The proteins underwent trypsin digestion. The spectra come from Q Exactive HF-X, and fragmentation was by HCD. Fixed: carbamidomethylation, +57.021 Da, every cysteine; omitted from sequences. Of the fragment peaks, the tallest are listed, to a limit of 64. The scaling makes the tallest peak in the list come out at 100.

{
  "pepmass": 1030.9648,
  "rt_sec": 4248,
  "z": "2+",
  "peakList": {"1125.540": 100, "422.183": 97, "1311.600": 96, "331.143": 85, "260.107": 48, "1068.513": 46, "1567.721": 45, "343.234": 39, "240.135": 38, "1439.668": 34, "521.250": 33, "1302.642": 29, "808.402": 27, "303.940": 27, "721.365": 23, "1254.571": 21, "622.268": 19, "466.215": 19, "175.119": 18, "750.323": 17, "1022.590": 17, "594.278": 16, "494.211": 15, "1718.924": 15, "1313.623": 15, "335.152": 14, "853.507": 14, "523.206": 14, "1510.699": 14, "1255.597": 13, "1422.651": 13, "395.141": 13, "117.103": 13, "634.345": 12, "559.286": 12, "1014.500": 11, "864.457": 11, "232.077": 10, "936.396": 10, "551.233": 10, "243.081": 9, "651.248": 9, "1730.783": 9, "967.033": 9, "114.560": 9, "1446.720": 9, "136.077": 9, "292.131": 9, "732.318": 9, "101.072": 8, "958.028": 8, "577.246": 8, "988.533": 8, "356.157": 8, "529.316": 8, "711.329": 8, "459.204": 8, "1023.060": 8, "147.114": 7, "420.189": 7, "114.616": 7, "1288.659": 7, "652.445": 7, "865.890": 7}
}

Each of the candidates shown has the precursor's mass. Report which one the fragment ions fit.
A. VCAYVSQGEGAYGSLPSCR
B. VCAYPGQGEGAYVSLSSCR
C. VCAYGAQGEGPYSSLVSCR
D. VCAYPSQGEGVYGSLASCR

C. b and y ions matched to peaks: 9 for A, 10 for B, 23 for C and 10 for D.

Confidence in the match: 0.99
Assignments: 175.119 -> y1, 335.152 -> y2, 422.183 -> y3, 521.250 -> y4, 634.345 -> y5, 721.365 -> y6, 808.402 -> y7, 1068.513 -> y9, 1125.540 -> y10, 1254.571 -> y11, 1311.600 -> y12, 1439.668 -> y13, 1510.699 -> y14, 1567.721 -> y15, 1730.783 -> y16, 865.890 -> y16++, 260.107 -> b2, 331.143 -> b3, 494.211 -> b4, 551.233 -> b5, 622.268 -> b6, 750.323 -> b7, 936.396 -> b9, 1422.651 -> y13-NH3, 711.329 -> y13-H2O++, 732.318 -> b7-H2O, 466.215 -> a4, 232.077 -> internal CA, 292.131 -> internal AYG, 395.141 -> internal CAY, 420.189 -> internal YGAQ, 101.072 -> immonium Q, 136.077 -> immonium Y